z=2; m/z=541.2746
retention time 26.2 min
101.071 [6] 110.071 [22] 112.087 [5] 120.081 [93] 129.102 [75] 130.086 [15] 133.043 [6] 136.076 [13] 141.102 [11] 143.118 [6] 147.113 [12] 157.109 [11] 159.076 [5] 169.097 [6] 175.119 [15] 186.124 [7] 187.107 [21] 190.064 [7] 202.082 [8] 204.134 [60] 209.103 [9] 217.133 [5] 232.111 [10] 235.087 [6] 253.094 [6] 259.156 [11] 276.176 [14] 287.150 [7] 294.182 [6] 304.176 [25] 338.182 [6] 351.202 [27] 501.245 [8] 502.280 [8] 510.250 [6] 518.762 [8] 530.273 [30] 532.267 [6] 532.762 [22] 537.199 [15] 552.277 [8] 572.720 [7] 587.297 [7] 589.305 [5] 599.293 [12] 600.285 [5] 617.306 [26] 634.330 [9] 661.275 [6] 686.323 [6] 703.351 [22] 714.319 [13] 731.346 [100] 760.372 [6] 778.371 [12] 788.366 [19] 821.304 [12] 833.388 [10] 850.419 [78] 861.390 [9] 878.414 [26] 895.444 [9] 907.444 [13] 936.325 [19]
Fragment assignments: no ion series assigned
Peptide: unassigned
Measured neutral mass: 1080.535 Da

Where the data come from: The sample was taken from Equus caballus. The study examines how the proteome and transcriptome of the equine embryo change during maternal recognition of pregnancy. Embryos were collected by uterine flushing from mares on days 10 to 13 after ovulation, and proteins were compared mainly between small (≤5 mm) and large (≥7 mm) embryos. Recorded for this sample: material: embryo (conceptus). Digestion: trypsin. Data were collected with HCD fragmentation on Q Exactive HF.